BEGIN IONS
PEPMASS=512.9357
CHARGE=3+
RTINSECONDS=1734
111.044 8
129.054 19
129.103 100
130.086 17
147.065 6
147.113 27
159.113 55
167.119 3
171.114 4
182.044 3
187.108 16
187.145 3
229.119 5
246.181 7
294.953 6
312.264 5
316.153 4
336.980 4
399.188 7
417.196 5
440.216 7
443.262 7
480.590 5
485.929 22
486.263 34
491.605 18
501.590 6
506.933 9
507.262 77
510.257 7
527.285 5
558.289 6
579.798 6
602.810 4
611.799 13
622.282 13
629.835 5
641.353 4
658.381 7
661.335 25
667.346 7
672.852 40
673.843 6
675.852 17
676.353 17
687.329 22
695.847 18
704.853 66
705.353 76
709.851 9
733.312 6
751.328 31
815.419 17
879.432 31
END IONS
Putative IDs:
  KSVETIKEDM(+15.99)NVK [0.99]
Molecular formula: C64H113N17O24S; Calculated monoisotopic mass: 1535.7865 Da; Share of listed intensity explained: 78%; Bonds covered: 9 of 12; Protein match: Interferon gamma (IFNG, P01579); Organism: Homo sapiens; Neutral mass: 1535.785 Da; Residues the ladder does not order: E4-I6, M10-N11
Annotated peaks:
y1-H2O+	129.10
y1-NH3+	130.09
y1+	147.11
internal-SV-CO	159.11
internal-SV	187.11
internal-VE	229.12
y2+	246.18
internal-SVE	316.15
internal-SVET	417.20
y7++	440.22
y4-CH4SO+	443.26
parent-CH4SO+++	491.61
parent-H2O+++	506.93
y4+	507.26
b5-H2O+	527.29
y5-CH4SO+	558.29
y10++	611.80
y5+	622.28
b6-NH3+	641.35
b6+	658.38
y11++	661.34
y12-CH4SO++	672.85
b12-NH3++	687.33
b12++	695.85
y12++	704.85
y12++ isotope	705.35
y6-H2O+	733.31
y6+	751.33
y7-CH4SO+	815.42
y7+	879.43

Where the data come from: This one is from Homo sapiens. The technique used to fragment the peptides was HCD.